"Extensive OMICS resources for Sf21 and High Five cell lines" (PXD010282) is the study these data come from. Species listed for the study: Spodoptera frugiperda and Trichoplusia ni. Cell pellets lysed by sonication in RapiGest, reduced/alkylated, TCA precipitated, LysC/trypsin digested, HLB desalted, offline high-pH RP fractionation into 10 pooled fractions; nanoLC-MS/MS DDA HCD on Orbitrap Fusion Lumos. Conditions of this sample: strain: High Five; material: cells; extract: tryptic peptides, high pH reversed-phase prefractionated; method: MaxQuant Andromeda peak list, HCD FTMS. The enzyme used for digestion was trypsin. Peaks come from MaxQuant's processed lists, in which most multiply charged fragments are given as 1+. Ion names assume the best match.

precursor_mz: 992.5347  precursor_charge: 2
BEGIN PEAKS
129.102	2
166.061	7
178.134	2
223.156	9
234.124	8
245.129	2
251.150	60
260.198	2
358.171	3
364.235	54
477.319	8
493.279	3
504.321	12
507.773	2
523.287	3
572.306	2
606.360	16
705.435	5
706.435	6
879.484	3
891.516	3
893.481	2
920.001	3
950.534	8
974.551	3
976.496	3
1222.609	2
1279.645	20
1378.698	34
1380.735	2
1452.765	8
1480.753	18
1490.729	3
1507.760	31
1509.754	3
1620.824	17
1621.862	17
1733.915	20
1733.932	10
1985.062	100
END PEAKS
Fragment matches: no ion series assigned
ID: unknown
Measured neutral mass: 1983.055 Da